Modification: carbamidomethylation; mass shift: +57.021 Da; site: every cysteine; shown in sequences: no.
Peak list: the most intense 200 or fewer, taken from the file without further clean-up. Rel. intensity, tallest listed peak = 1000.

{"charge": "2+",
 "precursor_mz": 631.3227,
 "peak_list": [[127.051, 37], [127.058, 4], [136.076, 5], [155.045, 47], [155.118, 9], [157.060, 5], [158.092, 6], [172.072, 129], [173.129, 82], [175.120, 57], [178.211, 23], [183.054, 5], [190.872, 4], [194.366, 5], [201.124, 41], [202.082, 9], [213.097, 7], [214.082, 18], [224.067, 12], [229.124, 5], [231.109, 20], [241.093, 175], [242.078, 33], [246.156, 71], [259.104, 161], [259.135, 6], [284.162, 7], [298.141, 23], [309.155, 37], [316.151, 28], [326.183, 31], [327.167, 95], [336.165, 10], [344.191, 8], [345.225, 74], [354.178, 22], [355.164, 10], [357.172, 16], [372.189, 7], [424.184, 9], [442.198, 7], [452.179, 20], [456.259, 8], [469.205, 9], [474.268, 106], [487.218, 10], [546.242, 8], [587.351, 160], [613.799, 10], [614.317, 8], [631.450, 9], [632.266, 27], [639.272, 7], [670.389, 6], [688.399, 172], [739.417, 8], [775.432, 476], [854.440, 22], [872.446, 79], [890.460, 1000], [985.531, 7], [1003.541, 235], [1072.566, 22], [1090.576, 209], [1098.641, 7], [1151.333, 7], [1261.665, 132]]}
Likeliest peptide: GNSLDSTLEVAR, probability 99%
Formula: C51H88N16O21 | Error: -0.1 ppm | Share of listed intensity explained: 85% | Species: Trichoplusia ni | Measured neutral mass: 1260.631 Da | Residues the ladder does not order: G1-N2
Peak assignments: 155.045 b2-NH3 | 158.092 y1-NH3 | 172.072 b2 | 173.129 internal SL-CO | 175.120 y1 | 201.124 internal SL | 202.082 internal NS | 231.109 a3 | 241.093 b3-H2O | 242.078 b3-NH3 | 246.156 y2 | 259.104 b3 | 298.141 internal SLD-H2O | 316.151 internal SLD | 344.191 a4 | 345.225 y3 | 354.178 b4-H2O | 355.164 b4-NH3 | 372.189 b4 | 456.259 y4-H2O | 469.205 b5-H2O | 474.268 y4 | 487.218 b5 | 587.351 y5 | 670.389 y6-H2O | 688.399 y6 | 775.432 y7 | 872.446 y8-H2O | 890.460 y8 | 985.531 y9-H2O | 1003.541 y9 | 1072.566 y10-H2O | 1090.576 y10

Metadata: The study's record names Spodoptera frugiperda and Trichoplusia ni. For digestion, trypsin was used. Fragment m/z values are singly charged equivalents where a charge could be assigned, and as recorded otherwise.